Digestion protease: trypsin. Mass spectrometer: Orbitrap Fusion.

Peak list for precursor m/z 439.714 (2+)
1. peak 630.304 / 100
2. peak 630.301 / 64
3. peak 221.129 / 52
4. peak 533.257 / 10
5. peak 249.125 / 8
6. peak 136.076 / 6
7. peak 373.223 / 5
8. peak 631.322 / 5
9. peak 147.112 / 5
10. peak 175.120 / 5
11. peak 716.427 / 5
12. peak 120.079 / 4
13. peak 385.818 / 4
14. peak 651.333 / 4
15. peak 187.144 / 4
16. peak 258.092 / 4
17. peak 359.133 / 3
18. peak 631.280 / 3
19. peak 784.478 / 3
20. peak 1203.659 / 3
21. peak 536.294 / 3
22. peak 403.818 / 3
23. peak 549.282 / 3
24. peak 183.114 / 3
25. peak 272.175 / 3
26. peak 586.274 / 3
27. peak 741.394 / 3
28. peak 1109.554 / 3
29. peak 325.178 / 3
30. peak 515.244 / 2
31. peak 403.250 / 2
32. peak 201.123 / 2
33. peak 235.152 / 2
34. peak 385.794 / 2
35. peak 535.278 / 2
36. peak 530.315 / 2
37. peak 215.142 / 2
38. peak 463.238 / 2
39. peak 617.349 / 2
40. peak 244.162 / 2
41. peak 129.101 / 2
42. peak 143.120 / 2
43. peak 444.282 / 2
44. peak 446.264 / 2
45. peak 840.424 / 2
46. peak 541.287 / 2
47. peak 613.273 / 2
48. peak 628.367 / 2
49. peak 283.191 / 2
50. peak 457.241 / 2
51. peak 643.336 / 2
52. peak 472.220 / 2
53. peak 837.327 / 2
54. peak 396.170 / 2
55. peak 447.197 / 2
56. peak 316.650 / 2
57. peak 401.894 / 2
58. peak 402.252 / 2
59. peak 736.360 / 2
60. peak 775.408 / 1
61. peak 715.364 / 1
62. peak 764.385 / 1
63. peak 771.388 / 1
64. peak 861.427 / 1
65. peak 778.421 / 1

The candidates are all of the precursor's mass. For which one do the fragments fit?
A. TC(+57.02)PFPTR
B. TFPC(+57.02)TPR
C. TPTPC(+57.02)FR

B, TFPC(+57.02)TPR. Count of matched b and y ions: 4 for A, 6 for B and 1 for C.

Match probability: 98%
Peak assignments: {"175.12": "y1", "272.18": "y2", "373.22": "y3", "533.26": "y4", "630.30": "y5", "249.13": "b2", "515.24": "y4-H2O", "613.27": "y5-NH3", "221.13": "a2", "258.09": "int PC(+57.02)", "120.08": "immonium F"}